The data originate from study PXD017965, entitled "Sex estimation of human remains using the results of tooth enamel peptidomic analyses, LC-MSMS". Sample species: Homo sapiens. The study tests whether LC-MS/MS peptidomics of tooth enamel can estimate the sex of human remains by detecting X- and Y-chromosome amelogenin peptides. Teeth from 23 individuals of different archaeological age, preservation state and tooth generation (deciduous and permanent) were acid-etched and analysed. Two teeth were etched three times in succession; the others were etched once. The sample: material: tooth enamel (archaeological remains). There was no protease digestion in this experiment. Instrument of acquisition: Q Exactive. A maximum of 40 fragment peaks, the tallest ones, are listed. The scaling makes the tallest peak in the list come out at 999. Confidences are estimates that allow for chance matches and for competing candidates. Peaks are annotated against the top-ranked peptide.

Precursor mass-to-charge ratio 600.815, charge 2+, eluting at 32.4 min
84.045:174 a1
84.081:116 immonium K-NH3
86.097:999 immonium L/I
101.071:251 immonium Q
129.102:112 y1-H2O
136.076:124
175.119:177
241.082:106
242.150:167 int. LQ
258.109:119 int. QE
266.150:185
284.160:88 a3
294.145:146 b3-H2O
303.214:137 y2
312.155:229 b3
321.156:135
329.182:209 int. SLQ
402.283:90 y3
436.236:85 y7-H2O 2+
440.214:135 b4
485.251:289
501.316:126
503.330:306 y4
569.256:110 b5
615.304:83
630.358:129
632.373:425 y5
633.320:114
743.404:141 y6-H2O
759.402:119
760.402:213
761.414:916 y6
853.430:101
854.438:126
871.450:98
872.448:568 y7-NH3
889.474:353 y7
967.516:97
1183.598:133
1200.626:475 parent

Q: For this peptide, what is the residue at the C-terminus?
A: Lysine, K.

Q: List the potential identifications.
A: (pyro)-QSLQEETVRK (almost certain)